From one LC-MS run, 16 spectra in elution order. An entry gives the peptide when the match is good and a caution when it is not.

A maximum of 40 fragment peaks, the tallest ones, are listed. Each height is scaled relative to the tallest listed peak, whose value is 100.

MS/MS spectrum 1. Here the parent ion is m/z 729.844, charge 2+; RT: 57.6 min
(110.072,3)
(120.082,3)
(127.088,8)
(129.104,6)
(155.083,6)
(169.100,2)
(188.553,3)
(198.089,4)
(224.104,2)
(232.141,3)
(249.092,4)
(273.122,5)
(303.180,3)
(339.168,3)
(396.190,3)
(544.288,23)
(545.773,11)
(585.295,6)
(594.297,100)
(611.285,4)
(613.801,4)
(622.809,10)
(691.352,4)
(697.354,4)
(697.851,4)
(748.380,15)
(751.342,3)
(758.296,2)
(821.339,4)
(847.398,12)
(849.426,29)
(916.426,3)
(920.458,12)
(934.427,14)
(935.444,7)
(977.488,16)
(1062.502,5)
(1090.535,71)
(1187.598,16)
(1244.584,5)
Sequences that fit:
  M[+15.9949]TFKSPEYPEGR isolated at M+1 | 80%
Fragment matches: y8 934.427, y7 847.398, b2 249.092, b5 611.285, y8-18 916.426, y2 232.141, imm(F) 120.082

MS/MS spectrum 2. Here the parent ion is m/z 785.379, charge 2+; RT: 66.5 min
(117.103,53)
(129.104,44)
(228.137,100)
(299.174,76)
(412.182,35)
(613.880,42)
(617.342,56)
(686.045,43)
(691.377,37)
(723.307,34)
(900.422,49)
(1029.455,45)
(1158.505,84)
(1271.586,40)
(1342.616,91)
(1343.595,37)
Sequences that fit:
  VQALEEAN[-17.0265]NDLENK | 10%
  VQALEEANN[-17.0265]DLENK | 10%
  VQALEEANNDLEN[-17.0265]K | 10%
Positional isomers that this scan does not fully resolve.
Fragment matches (best match): b2 228.137, y12 1342.616, y10 1158.505, b3 299.174, y8 900.422, y9 1029.455, y1-18 129.104, y11 1271.586

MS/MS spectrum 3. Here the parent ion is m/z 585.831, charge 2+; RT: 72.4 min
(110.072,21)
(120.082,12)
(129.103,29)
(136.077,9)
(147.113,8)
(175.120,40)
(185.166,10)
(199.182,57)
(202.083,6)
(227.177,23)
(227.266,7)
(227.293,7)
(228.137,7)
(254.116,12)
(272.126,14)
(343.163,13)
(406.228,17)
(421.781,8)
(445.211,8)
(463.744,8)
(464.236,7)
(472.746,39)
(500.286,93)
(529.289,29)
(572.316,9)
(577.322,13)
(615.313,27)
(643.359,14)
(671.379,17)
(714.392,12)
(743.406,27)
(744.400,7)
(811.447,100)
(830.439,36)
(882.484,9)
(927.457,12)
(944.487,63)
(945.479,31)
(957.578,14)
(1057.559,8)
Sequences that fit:
  LLNSKDPIDR | 99%
Modified residues: none; Molecular formula: C50H87N15O17; Share of listed intensity explained: 58%; Bond coverage: 7 of 9; Cleavage: one end was not made by the enzyme; Order taken from the database: P7-D9
Fragment matches: y4 500.286, y8 944.487, a2 199.182, y1 175.120, y8^2+ 472.746, y7 830.439, y9^2+ 529.289, y5 615.313, y6 743.406, b2 227.177, b6 671.379, precursor-17^2+ 577.322, y8-17 927.457, y8-18^2+ 463.744, y9 1057.559, y8-17^2+ 464.236, internal-LN 228.137, internal-NS 202.083

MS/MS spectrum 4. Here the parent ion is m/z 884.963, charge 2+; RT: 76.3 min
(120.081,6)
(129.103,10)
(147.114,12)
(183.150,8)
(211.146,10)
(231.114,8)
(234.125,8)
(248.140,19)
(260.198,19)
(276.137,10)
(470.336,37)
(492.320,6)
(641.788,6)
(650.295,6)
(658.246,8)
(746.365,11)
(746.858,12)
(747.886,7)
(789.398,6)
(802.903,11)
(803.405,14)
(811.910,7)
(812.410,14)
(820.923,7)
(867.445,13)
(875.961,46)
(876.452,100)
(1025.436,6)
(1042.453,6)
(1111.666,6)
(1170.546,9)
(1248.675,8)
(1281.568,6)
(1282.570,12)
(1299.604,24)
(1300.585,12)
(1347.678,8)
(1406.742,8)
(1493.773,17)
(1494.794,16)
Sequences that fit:
  QFSSADEAALKEPIIK with a sodium ion in place of a proton (+21.982 Da); the site is not settled | 90%
Fragment matches: precursor-17^2+ 876.452, precursor-18^2+ 875.961, y4 470.336, b12 1299.604, y2 260.198, a2 248.140, y14 1493.773, b15-17^2+ 803.405, y15-17^2+ 812.410, b14-17^2+ 746.858, y1 147.114, b12-17 1282.570, b14-18^2+ 746.365, b15-18^2+ 802.903, y1-18 129.103, internal-PI 211.146, b2 276.137, b11 1170.546, internal-PI-28 183.150, y11 1248.675, b6 658.246, y13 1406.742, b15^2+ 811.910, y15^2+ 820.923, b10-17 1025.436, b10 1042.453, y10 1111.666, b12^2+ 650.295, b12-17^2+ 641.788, b12-18 1281.568, imm(F) 120.081

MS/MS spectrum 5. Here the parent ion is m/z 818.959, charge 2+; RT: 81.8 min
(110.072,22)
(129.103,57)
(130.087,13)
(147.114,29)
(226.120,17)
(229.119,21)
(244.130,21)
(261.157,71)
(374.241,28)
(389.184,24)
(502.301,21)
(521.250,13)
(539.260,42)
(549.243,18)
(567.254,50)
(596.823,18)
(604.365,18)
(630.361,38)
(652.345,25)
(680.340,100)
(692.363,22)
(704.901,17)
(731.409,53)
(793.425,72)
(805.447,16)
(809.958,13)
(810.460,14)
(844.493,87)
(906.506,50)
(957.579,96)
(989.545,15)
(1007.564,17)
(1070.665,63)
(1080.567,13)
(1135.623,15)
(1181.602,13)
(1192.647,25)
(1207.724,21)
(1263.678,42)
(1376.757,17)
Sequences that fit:
  VENSHLILTGAGALNK | 99%
Modified residues: none; Molecular formula: C71H121N21O23; Share of listed intensity explained: 91%; Bond coverage: 12 of 15; Cleavage: one end was not made by the enzyme; Order taken from the database: V1-E2, N3-S4, G10-A11
Fragment matches: b6 680.340, y10 957.579, y9 844.493, b7 793.425, y2 261.157, y11 1070.665, y1-18 129.103, y8 731.409, b5 567.254, b8 906.506, a5 539.260, b13 1263.678, y7 630.361, y1 147.114, y3 374.241, b12 1192.647, a6 652.345, imm(H) 110.072, b2 229.119, y5 502.301, y12 1207.724, y2-17 244.130, y12^2+ 604.365, b5-18 549.243, b12^2+ 596.823, b9 1007.564, y14^2+ 704.901, b14 1376.757, b11 1135.623, b9-18 989.545, precursor-18^2+ isotope 810.460, precursor-18^2+ 809.958, y1-17 130.087

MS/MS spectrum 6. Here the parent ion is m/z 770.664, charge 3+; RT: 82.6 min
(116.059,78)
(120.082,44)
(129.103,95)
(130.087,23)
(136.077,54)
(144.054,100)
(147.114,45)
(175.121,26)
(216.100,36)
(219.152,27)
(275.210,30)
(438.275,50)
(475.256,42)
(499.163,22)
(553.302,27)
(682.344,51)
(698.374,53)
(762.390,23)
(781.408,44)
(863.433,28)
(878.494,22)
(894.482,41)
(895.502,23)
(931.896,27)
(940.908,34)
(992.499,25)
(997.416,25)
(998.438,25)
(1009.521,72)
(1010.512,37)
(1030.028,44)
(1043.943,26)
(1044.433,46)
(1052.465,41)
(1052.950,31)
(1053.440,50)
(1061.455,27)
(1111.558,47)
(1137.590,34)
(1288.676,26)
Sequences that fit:
  TSQNSELNNM[+15.9949]QDLVEDYKK + a calcium ion in place of two protons (+37.947 Da) (site open) | 90%
Fragment matches: y1-18 129.103, y8 1009.521, imm(Y) 136.077, y5 682.344, y3 438.275, y1 147.114, y6 781.408, y7 894.482, y17-18^2+ 1052.465, internal-SQ 216.100, y9 1137.590, y17-17^2+ 1052.950, y2 275.210, y4 553.302, y17^2+ 1061.455, y15-17^2+ 931.896, y16^2+ 997.416, y8-17 992.499, y1-17 130.087

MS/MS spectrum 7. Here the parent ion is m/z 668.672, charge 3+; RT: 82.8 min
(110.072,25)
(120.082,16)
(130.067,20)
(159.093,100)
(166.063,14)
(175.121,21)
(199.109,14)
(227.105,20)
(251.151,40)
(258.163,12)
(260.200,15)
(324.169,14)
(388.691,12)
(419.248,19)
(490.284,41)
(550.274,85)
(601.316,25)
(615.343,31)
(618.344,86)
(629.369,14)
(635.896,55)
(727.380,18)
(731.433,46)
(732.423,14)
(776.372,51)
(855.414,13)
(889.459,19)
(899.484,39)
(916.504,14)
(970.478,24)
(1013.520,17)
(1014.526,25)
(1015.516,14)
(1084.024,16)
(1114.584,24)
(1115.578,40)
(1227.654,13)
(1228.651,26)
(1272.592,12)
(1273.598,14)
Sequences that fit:
  IHNANPELTDGQ[-17.0265]IQAMLR | 75%
Fragment matches: y5 618.344, b5 550.274, b7 776.372, y6 731.433, y4 490.284, y10 1115.578, b2 251.151, y8 899.484, y11 1228.651, y5-17 601.316, y9 1014.526, imm(H) 110.072, y1 175.121, internal-PE 227.105, y3 419.248, b8 889.459, b6^2+ 324.169, internal-PE-28 199.109, b12 1273.598, b7^2+ 388.691

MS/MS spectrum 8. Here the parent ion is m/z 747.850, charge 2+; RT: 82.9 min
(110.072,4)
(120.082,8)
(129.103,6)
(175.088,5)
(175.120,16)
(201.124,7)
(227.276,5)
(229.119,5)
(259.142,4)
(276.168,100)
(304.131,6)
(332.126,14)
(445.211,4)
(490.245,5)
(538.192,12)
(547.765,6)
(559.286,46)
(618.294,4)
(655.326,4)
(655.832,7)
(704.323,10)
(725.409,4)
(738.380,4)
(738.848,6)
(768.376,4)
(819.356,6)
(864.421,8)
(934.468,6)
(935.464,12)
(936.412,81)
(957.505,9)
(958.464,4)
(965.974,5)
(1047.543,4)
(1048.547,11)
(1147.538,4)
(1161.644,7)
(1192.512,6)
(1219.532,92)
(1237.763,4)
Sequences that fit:
  VWDDGIIDPADTR, carrying a sodium ion in place of a proton (+21.982 Da) at an undetermined site | 40%
Fragment matches: y2 276.168, b11 1219.532, b8 936.412, y5 559.286, y1 175.120, b4 538.192, y9 957.505, internal-ID-28 201.124, precursor-18^2+ 738.848, y11-17 1192.512, internal-ID 229.119, y4-17 445.211, y2-17 259.142

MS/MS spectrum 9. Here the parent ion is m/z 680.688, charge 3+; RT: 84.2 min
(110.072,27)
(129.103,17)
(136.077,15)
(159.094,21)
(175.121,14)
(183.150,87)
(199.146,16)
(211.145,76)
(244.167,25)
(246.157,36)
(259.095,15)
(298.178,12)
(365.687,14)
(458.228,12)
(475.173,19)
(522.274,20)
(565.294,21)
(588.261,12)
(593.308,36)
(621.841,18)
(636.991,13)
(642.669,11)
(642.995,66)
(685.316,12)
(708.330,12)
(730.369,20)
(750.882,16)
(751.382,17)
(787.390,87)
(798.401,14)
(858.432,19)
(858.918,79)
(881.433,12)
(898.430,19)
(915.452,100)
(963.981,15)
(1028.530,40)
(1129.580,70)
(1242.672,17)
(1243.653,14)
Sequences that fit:
  IPLSQ[+0.9840]EEITLQGHAFEAR | 95%
Modified residues: deamidation on Q5; Molecular formula: C90H142N24O30; Share of listed intensity explained: 83%; Bond coverage: 14 of 17; Order taken from the database: S4-Q5, F15-E16
Fragment matches: y8 915.452, a2 183.150, y7 787.390, y15^2+ 858.918, b2 211.145, y10 1129.580, y17^3+ 642.995, y9 1028.530, y2 246.157, y5 593.308, imm(H) 110.072, y10^2+ 565.294, y4 522.274, y6 730.369, y8-17 898.430, internal-SQ[+0.9840]EE 475.173, y11^2+ 621.841, b14-17^2+ 751.382, y11 1242.672, y13^2+ 750.882, y17^2+ 963.981, internal-Q[+0.9840]E 259.095, b7 798.401, y6^2+ 365.687, y1 175.121, y8^2+ 458.228, internal-PLS 298.178

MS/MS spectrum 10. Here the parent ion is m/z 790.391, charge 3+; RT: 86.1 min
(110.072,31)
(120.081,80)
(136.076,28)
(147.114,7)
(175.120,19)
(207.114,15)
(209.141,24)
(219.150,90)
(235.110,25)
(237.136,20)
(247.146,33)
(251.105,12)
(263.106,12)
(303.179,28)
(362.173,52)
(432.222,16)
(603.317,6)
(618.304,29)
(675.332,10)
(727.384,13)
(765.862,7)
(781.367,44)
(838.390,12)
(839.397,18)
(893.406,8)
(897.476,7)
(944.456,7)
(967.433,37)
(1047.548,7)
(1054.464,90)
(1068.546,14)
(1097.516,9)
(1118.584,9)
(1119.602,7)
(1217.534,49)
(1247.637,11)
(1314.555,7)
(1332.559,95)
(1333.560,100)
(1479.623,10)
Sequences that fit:
  HVEVQVFGDH[+15.9949]HGNAVYLFER | 25%
  HVEVQVFGDHH[+15.9949]GNAVYLFER | 10%
Positional isomers that this scan does not fully resolve.
Fragment matches (best match): imm(F) 120.081, imm(H) 110.072, imm(Y) 136.076, a2 209.141, b2 237.136, y1 175.120, y14^2+ 839.397, y9 1068.546, y5 727.384, y16-17^2+ 944.456, y13^2+ 765.862

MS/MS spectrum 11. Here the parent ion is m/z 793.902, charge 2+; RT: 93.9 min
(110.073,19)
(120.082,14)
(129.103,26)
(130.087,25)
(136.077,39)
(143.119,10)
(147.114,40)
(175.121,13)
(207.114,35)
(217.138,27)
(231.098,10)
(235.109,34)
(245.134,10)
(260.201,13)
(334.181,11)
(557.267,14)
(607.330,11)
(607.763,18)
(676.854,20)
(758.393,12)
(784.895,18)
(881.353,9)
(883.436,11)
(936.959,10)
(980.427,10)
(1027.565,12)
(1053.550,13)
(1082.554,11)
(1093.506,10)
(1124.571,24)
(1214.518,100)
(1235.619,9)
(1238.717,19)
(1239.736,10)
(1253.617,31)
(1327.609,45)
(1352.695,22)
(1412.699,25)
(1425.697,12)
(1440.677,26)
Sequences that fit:
  AYVEANQMLGDLIK and a sodium ion in place of a proton (+21.982 Da), position not fixed by the fragments | 90%
Fragment matches: b11 1214.518, b12 1327.609, y1 147.114, imm(Y) 136.077, a2 207.114, b2 235.109, y11 1253.617, internal-ML-28 217.138, b13 1440.677, y1-18 129.103, y1-17 130.087, a13 1412.699, y10 1124.571, y12 1352.695, y12^2+ 676.854, precursor-18^2+ 784.895, y2 260.201, y9 1053.550, y13^2+ 758.393, b3 334.181, internal-ML 245.134, y11-18 1235.619

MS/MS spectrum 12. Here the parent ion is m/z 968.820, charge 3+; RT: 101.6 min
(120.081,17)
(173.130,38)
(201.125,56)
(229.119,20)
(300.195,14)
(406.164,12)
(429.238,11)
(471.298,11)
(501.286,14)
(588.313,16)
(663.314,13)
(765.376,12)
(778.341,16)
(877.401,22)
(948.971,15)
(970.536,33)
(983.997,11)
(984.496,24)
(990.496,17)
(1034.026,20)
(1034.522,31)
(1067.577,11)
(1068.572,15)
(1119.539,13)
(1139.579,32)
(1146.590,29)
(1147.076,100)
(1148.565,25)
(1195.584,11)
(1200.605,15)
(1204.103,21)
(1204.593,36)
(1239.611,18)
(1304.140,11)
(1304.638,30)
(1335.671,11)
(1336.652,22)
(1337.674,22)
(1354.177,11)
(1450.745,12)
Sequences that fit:
  SLVQ[+0.9840]ANPEVAMDSIIHMTQHISPTQR | 80%
Fragment matches: b2 201.125, a2 173.130, b19^2+ isotope 1034.522, b19^2+ 1034.026, y5 588.313, y9 isotope 1068.572, b3 300.195, y4 501.286, y9 1067.577, y11 1335.671, b4 429.238

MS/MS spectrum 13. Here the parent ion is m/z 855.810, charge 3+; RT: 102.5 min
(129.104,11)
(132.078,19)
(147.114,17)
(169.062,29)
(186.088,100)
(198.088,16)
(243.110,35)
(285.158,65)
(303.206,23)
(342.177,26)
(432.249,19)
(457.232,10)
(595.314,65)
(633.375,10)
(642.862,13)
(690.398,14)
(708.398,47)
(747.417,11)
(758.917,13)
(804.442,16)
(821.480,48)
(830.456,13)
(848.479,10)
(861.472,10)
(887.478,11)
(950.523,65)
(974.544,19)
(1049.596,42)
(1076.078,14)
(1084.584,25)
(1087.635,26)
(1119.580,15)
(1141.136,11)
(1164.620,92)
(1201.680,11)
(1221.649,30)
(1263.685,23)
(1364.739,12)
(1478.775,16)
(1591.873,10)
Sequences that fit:
  GQVLPAH[+57.0215]TLLNTVDVELIYEGVK | 65%
Fragment matches: b2 186.088, y10 1164.620, b3 285.158, y8 950.523, y5 595.314, y7 821.480, y6 708.398, y9 1049.596, b2-17 169.062, b10 1087.635, y19^2+ 1084.584, y3 303.206, y11 1263.685, y4 432.249, b9 974.544, y1 147.114, y13 1478.775, internal-PAH[+57.0215]TLL 690.398, y19-17^2+ 1076.078, b12-18^2+ 642.862, b14^2+ 758.917, y12 1364.739, y20^2+ 1141.136, b11 1201.680, y1-18 129.104, b8 861.472, y14 1591.873, internal-DVEL 457.232

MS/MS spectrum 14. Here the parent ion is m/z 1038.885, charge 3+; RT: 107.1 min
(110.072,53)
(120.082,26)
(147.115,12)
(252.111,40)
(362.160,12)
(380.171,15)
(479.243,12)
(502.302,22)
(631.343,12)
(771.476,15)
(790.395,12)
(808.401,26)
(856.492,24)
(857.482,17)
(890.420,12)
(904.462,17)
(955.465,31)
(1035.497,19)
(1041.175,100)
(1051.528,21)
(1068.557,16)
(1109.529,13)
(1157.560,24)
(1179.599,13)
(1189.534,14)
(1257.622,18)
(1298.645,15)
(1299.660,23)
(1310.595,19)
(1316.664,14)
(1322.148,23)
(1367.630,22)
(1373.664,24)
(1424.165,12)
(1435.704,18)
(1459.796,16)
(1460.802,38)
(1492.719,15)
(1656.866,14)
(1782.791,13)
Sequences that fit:
  KLDVTIE[+57.0215]PSEEPLFPADELYGIVGANLK | 10%
  K[+57.0215]LDVTIEPSEEPLFPADELYGIVGANLK | 10%
  KLD[+57.0215]VTIEPSEEPLFPADELYGIVGANLK | 10%
  [+57.0215]-KLDVTIEPSEEPLFPADELYGIVGANLK | 10%
Positional isomers that this scan does not fully resolve.
Fragment matches (best match): imm(F) 120.082, b7 856.492, y5 502.302, b22^2+ 1257.622, y14 1459.796, y8 771.476, b11 1298.645, y1 147.115

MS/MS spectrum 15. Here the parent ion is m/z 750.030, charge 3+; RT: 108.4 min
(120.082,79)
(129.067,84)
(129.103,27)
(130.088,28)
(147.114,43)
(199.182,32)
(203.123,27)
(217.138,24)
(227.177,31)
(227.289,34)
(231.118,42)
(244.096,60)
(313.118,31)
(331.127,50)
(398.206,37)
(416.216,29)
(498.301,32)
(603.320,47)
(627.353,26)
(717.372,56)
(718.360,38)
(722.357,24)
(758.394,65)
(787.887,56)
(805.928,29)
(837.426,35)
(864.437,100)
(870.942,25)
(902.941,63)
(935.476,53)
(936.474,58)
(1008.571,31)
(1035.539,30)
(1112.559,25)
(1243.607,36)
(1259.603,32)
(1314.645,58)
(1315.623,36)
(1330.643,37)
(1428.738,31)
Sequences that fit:
  AGDSLMVM[+15.9949]IAMK[+226.0776]MEHTIK | 45%
  AGDSLMVMIAM[+15.9949]K[+226.0776]MEHTIK | 45%
Positional isomers that this scan does not fully resolve.
Fragment matches (best match): b2 129.067, y6 758.394, y13^2+ 902.941, b3 244.096, y9 1314.645, y11^2+ 787.887, b4 331.127, y1 147.114, internal-MV 231.118, y8 1243.607, y12^2+ 837.426, b4-18 313.118, y1-17 130.088, internal-MV-28 203.123, y1-18 129.103, y5 627.353, y7 1112.559, y13-64^2+ 870.942

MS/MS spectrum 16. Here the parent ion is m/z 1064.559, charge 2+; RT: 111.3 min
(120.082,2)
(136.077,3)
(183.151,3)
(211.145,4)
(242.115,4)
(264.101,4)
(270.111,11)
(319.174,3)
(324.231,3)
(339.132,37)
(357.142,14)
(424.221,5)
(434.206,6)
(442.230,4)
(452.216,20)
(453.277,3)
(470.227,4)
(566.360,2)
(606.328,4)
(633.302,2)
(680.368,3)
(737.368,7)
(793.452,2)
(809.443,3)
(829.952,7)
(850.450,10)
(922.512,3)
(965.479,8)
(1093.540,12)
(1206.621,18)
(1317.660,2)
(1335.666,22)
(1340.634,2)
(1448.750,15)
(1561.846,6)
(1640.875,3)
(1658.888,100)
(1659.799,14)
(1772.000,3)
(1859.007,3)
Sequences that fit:
  [+57.0215]-DPSLPLLELQDIMTSVSGR | 60%
  D[+57.0215]PSLPLLELQDIMTSVSGR | 10%
Positional isomers that this scan does not fully resolve.
Fragment matches (best match): y15 1658.888, b3-18 339.132, y12 1335.666, b4-18 452.216, y11 1206.621, y13 1448.750, b3 357.142, y10 1093.540, b2 270.111, y8 850.450, y9 965.479, y15^2+ 829.952, y7 737.368, y14 1561.846, y6 606.328, a2 242.115, internal-LP 211.145, a4 442.230, b4 470.227, y3 319.174, internal-PLLE 453.277, y17 1859.007, y15-18 1640.875, internal-LPL 324.231, internal-LP-28 183.151, b6 680.368, b7 793.452, y12-18 1317.660, internal-PLLEL 566.360

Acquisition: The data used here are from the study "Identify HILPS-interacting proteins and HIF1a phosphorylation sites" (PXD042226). Source organism: Homo sapiens. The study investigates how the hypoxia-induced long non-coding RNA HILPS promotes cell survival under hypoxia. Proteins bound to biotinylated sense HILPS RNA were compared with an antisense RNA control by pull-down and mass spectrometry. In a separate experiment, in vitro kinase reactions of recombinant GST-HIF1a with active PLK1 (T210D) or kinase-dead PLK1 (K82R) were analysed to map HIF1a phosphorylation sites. Digested with trypsin. The peptide ions were fragmented by HCD; the mass spectrometer was Q Exactive.